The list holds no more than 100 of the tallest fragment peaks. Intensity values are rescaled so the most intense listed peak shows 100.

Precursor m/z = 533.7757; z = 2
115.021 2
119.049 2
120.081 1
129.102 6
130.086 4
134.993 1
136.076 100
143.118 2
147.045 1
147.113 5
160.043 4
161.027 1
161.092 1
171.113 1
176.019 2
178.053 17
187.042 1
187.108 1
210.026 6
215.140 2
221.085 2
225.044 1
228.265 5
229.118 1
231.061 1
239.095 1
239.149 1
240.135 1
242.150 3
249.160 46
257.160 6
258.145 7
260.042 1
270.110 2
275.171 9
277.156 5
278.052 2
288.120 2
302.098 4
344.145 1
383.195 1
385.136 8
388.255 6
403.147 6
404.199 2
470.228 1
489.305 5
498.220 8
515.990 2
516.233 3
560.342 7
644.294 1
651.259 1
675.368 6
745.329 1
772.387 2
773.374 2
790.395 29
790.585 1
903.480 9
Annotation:
147.113	y1 +K
275.171	y2 +Q
388.255	y3 +L
489.305	y4 +T
560.342	y5 +A
675.368	y6 +D
790.395	y7 +D
903.480	y8 +L
277.156	b2 +YL
129.102	y1-H2O
130.086	y1-NH3
257.160	y2-H2O
258.145	y2-NH3
772.387	y7-H2O
773.374	y7-NH3
249.160	a2
215.140	TL internal
229.118	LD internal
231.061	DD internal
242.150	LQ internal
270.110	DAT-H2O internal
288.120	DAT internal
302.098	DDA internal
344.145	LDD internal
403.147	DDAT internal
136.076	imm. Y
Matches:
#1 YLDDATLQK (confidence 99%)
Modifications: none
Monoisotopic mass: 1065.5342 Da
Bonds covered: 8 of 8
Precursor neutral mass: 1065.537 Da

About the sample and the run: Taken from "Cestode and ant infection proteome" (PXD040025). The analysed material came from Temnothorax nylanderi. The study asks how the cestode Anomotaenia brevis changes its ant intermediate host Temnothorax nylanderi, which lives longer and changes behaviour and colour when infected. Haemolymph proteomes of infected ants and uninfected ants were compared to find parasite-secreted proteins and shifts in host proteins. enzyme=trypsin. Mass spectrometer: Q Exactive HF. Fragmentation method: HCD.